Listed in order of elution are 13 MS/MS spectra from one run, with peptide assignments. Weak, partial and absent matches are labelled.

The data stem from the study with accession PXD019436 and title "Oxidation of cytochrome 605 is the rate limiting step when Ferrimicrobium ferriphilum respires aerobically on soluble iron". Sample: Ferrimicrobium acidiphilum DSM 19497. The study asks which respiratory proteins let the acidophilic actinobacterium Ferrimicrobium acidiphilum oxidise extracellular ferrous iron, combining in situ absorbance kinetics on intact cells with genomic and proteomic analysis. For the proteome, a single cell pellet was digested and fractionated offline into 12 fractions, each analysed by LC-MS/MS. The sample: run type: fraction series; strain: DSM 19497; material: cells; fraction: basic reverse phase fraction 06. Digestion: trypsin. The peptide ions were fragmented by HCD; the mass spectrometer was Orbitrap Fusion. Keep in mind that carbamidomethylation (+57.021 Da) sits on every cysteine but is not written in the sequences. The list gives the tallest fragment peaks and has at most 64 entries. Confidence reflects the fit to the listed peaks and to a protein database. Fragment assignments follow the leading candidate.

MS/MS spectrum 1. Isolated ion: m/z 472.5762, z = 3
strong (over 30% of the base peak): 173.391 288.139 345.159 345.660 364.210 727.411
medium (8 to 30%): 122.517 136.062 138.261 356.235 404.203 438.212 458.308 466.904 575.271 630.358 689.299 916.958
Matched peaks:
- 458.308: y4
- 630.358: y6
- 727.411: y7
- 364.210: y7^2+
- 438.212: b4
- 575.271: b5
- 288.139: b5^2+
- 345.159: b6^2+
- 466.904: precursor-17^3+
Best candidate: HNSVHNPGDIGIR (good, 90%)
Backbone bonds with an ion: 5 of 12

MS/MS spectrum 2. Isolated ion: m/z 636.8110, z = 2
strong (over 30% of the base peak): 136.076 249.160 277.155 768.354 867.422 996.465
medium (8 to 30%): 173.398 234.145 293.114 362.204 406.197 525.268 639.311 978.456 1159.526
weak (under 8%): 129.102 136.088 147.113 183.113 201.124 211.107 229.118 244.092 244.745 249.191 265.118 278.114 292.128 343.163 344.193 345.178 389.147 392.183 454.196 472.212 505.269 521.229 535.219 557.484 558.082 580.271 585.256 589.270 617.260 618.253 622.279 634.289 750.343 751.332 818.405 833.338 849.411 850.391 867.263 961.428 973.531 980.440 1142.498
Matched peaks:
- 147.113: y1
- 234.145: y2
- 362.204: y3
- 525.268: y4
- 639.311: y5
- 768.354: y6
- 867.422: y7
- 996.465: y8
- 1159.526: y9
- 580.271: y9^2+
- 277.155: b2
- 406.197: b3
- 505.269: b4
- 129.102: y1-18
- 344.193: y3-18
- 345.178: y3-17
- 622.279: y5-17
- 750.343: y6-18
- 751.332: y6-17
- 849.411: y7-18
- 850.391: y7-17
- 978.456: y8-18
- 1142.498: y9-17
- 249.160: a2
- 201.124: internal Q[Deamidated]V-28
- 229.118: internal Q[Deamidated]V
- 244.092: internal EN
- 265.118: internal YQ[Deamidated]-28
- 278.114: internal NY
- 292.128: internal YQ
- 293.114: internal YQ[Deamidated]
- 343.163: internal VEN
- 392.183: internal YQ[Deamidated]V
- 535.219: internal ENYQ
- 136.076: immonium Y
Best candidate: LYQ[Deamidated]VENYQSK (firm, 99%)
Backbone bonds with an ion: 9 of 9

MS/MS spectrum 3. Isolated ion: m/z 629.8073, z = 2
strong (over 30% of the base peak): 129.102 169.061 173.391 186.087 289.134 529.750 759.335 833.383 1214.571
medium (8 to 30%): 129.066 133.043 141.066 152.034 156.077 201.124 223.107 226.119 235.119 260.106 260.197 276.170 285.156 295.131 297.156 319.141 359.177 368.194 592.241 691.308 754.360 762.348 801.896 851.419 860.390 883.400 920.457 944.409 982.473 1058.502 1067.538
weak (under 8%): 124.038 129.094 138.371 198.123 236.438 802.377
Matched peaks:
- 156.077: y1
- 319.141: y2
- 592.241: y5
- 691.308: y6
- 762.348: y7
- 833.383: y8
- 1058.502: y10
- 529.750: y10^2+
- 201.124: b2
- 944.409: y9-17
- 297.156: internal PQA
- 368.194: internal PQAA
Best candidate: ISPQAAVDASYH (firm, 99%)
Backbone bonds with an ion: 7 of 11

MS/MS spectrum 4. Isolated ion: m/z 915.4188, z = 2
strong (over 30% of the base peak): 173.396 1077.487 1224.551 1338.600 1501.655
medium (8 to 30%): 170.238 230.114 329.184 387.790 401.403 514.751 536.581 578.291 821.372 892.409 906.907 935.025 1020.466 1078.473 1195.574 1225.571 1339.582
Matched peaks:
- 821.372: y8
- 892.409: y9
- 1020.466: y11
- 1077.487: y12
- 1224.551: y13
- 1338.600: y14
- 1501.655: y15
- 230.114: b3
- 329.184: b4
- 906.907: precursor-17^2+
Best candidate: TGAVYNFGGAANEGDTASK (good, 90%)
Backbone bonds with an ion: 8 of 18

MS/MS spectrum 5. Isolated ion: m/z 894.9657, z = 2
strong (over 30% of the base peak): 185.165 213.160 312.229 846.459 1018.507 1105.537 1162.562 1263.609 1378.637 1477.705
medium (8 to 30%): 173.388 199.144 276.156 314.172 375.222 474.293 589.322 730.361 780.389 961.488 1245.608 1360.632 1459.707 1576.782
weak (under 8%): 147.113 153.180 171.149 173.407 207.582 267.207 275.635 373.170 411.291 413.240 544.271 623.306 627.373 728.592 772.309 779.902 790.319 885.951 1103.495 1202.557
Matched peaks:
- 147.113: y1
- 276.156: y2
- 375.222: y3
- 474.293: y4
- 589.322: y5
- 846.459: y8
- 961.488: y9
- 1018.507: y10
- 1105.537: y11
- 1162.562: y12
- 1263.609: y13
- 1378.637: y14
- 1477.705: y15
- 1576.782: y16
- 213.160: b2
- 312.229: b3
- 627.373: b6
- 544.271: y11-18^2+
- 1245.608: y13-18
- 623.306: y13-18^2+
- 1360.632: y14-18
- 1459.707: y15-18
- 185.165: a2
- 171.149: internal VV-28
- 199.144: internal VV
- 314.172: internal VVD
- 373.170: internal VDTG
- 413.240: internal VVVD
Best candidate: IVVVDTGSGDGTVDVVEK (firm, 99%)
Backbone bonds with an ion: 14 of 17

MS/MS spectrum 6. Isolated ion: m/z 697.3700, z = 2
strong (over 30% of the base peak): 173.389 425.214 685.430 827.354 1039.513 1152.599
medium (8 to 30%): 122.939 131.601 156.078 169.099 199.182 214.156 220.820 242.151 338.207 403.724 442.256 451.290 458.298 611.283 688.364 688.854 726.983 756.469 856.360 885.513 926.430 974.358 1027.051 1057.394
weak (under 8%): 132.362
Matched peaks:
- 156.078: y1
- 425.214: y4
- 611.283: y6
- 827.354: y8
- 926.430: y9
- 1039.513: y10
- 1152.599: y11
- 242.151: b2
- 338.207: b3-17
- 451.290: b4-17
- 214.156: a2
- 688.364: precursor-18^2+
- 688.854: precursor-17^2+
Best candidate: QILLVTDGEPTAH (firm, 99%)
Backbone bonds with an ion: 7 of 12

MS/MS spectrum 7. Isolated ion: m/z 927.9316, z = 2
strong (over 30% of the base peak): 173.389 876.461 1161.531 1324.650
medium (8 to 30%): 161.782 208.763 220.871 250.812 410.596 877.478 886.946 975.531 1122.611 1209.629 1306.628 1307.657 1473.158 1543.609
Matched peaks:
- 876.461: y7
- 975.531: y8
- 1122.611: y9
- 1209.629: y10
- 1324.650: y11
- 1306.628: y11-18
Best candidate: TNEDADSFVCTQ[Deamidated]VVLR (good, 85%); else something else (speculative, 15%)
Backbone bonds with an ion: 5 of 15

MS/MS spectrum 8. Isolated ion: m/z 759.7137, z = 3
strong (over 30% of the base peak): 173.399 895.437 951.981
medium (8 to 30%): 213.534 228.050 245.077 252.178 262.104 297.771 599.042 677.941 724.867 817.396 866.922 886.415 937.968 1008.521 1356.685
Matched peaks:
- 262.104: y2
- 817.396: b14^2+
- 866.922: b15^2+
- 895.437: b16^2+
- 951.981: b17^2+
- 1008.521: b18^2+
- 245.077: y2-17
Best candidate: KLYDELRDN[Deamidated]LADEGVGLINE (fair, 70%); else something else (speculative, 30%)

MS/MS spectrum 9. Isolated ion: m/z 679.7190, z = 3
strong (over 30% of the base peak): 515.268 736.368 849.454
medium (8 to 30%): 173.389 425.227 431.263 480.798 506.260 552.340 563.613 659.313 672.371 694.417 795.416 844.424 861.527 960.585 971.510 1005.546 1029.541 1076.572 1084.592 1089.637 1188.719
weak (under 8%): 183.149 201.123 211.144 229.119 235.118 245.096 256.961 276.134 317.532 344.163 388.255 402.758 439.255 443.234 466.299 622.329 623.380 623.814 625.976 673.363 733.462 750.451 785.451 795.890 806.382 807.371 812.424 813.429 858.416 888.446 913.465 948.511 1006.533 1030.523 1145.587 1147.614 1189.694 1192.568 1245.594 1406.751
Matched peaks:
- 388.255: y4
- 622.329: y6
- 736.368: y8
- 849.454: y9
- 425.227: y9^2+
- 948.511: y10
- 1005.546: y11
- 1076.572: y12
- 1147.614: y13
- 672.371: y15^2+
- 229.119: b2
- 439.255: b4
- 552.340: b5
- 623.380: b6
- 694.417: b7
- 1089.637: b12
- 1188.719: b13
- 785.451: y9-64
- 201.123: a2
- 183.149: internal PI-28
- 211.144: internal PI
Best candidate: IDPIIAAPVAAGVLGGSM[Oxidation]LGAK (firm, 99%)
Backbone bonds with an ion: 13 of 21

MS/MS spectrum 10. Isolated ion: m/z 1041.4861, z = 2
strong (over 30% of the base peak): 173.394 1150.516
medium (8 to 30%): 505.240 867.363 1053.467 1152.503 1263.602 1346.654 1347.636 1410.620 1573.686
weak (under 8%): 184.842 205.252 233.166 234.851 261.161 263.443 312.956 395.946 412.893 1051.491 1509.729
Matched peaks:
- 505.240: y5
- 867.363: y8
- 1053.467: y10
- 1150.516: y11
- 1263.602: y12
- 1573.686: y14
- 261.161: b2
- 233.166: a2
Best candidate: LFFTYM[Oxidation]LPSVGSW[Dioxidation]SAGDR (tentative, 40%); else something else (tentative, 60%)

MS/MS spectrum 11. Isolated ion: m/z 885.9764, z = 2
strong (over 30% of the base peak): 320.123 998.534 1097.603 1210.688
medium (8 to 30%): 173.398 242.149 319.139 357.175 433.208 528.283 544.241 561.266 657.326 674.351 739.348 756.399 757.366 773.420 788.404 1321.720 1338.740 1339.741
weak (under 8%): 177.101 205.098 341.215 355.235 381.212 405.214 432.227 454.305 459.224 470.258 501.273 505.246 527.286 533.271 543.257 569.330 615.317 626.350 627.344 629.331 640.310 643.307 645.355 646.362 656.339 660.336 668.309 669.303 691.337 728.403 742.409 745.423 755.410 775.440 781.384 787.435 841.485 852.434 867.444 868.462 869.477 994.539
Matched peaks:
- 381.212: y3
- 528.283: y4
- 691.337: y5
- 788.404: y6
- 998.534: y8
- 1097.603: y9
- 1210.688: y10
- 1338.740: y11
- 205.098: b2
- 320.123: b3
- 433.208: b4
- 561.266: b5
- 674.351: b6
- 773.420: b7
- 1321.720: y11-17
- 543.257: b5-18
- 544.241: b5-17
- 656.339: b6-18
- 657.326: b6-17
- 755.410: b7-18
- 756.399: b7-17
- 869.477: b8-17
- 177.101: a2
- 405.214: a4
- 533.271: a5
- 745.423: a7
- 242.149: internal LQ
- 341.215: internal QLV
- 355.235: internal LQL
- 357.175: internal N[Deamidated]LQ
- 454.305: internal LQLV
- 470.258: internal N[Deamidated]LQL
- 505.246: internal PPYF
- 668.309: internal PPYFY
- 739.348: internal PPYFYA
- 1339.741: y11 isotope
Best candidate: GFN[Deamidated]LQLVLPPYFYAK (firm, 98%)
Backbone bonds with an ion: 10 of 14

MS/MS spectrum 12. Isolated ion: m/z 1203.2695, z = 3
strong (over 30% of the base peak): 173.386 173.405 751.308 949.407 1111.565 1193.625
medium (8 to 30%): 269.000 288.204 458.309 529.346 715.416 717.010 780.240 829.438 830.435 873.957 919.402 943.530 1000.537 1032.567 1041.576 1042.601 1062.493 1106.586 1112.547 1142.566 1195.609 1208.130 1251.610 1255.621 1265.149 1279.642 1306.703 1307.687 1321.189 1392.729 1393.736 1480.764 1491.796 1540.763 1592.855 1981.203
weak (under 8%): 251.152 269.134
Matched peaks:
- 288.204: y2
- 458.309: y4
- 529.346: y5
- 715.416: y7
- 830.435: y8
- 943.530: y9
- 1106.586: y10
- 1193.625: y11
- 1306.703: y12
- 1393.736: y13
- 1480.764: y14
- 251.152: b2
- 1111.565: b9
- 1279.642: b11
- 1392.729: b12
- 1491.796: b13
- 1592.855: b14
- 1251.610: b23^2+
- 873.957: b16-18^2+
- 1142.566: b21-18^2+
Best candidate: HLPGIW[Dioxidation]FLDPALVTTAM[Oxidation]SESSISYLDGEAGILR (fair, 80%); else something else (speculative, 20%)

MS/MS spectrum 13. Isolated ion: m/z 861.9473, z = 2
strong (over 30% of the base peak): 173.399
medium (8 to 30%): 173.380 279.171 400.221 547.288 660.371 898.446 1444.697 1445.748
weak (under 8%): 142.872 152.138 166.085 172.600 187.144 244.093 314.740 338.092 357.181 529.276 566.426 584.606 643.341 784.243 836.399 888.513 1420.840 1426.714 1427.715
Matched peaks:
- 166.085: y1
- 279.171: y2
- 836.399: y7
- 400.221: b4
- 547.288: b5
- 660.371: b6
- 529.276: b5-18
- 643.341: b6-17
- 1426.714: b14-18
- 1427.715: b14-17
- 187.144: a2
- 244.093: internal DGA
Best candidate: TLNAFLGGLWQDGALF (good, 90%)
Backbone bonds with an ion: 6 of 15